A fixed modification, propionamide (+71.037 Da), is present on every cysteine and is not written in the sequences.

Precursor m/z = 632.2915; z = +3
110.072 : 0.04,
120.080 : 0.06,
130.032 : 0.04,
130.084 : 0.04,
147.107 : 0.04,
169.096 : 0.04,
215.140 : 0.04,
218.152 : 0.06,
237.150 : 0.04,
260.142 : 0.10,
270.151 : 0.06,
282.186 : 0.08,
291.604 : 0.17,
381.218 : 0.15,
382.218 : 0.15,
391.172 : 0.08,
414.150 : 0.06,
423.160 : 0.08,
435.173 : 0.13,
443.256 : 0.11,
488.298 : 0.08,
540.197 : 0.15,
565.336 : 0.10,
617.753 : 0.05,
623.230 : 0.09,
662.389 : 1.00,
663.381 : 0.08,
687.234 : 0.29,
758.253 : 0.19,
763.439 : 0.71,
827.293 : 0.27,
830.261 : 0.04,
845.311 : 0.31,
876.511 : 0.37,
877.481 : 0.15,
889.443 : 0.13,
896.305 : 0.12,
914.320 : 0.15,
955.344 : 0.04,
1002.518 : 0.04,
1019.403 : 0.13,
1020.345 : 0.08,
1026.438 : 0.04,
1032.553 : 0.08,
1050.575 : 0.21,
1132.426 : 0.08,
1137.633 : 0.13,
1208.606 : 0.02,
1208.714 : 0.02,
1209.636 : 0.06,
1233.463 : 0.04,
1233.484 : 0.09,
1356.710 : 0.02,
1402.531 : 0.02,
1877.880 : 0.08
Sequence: HNNCM(+15.99)ASCLTPAIYAK - confident, 99%
Modifications: oxidation on M5
Chemical formula: C79H127N23O25S3
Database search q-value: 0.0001
Protein match: Creatine kinase S-type, mitochondrial (ckmt2a, A0A8C4E240)
Annotation: 110.072 is Imm-H | 130.084 is y1-NH3 | 169.096 is int PA | 215.140 is int LT | 218.152 is y2 | 381.218 is y3 | 382.218 is y7++ | 414.150 is b7-H2O++ | 423.160 is b7++ | 540.197 is b4 | 565.336 is y5 | 662.389 is y6 | 687.234 is b5 | 763.439 is y7 | 827.293 is b7-H2O | 845.311 is b7 | 876.511 is y8 | 1032.553 is y9-H2O | 1050.575 is y9 | 1132.426 is b9 | 1233.484 is b10

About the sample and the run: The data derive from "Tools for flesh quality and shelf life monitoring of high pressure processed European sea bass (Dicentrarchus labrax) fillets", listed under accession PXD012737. The sample was sourced from Dicentrarchus labrax. Myofibrillar (Tris/DTT/SDS) or sarcoplasmic (Tris) muscle extracts, acrylamide alkylation, short-GeLC in-gel trypsin digestion, C18 cleanup; nanoLC ChromXP C18 45 min gradient, TripleTOF 5600, IDA library of pooled mixture then SWATH per pool. Sample details: run type: pooled QC. Digestion enzyme: trypsin. Measurements were performed with TripleTOF 5600 as the instrument.